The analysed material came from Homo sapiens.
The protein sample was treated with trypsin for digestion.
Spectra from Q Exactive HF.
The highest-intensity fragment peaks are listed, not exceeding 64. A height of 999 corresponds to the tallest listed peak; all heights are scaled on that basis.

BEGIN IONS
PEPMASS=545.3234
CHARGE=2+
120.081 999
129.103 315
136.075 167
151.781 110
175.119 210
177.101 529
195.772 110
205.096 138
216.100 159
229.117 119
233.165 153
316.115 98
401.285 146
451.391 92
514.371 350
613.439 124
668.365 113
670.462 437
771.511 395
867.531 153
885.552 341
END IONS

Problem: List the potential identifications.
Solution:
#1 GFNTGVILLR: 99%

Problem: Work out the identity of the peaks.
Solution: 120.081 = imm. F, 175.119 = y1, 177.101 = a2, 205.096 = b2, 216.100 = int(NT), 401.285 = y3, 514.371 = y4, 613.439 = y5, 670.462 = y6, 771.511 = y7, 885.552 = y8

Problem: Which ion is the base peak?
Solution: m/z 120.081 is due to imm. F, that is, the immonium ion of phenylalanine.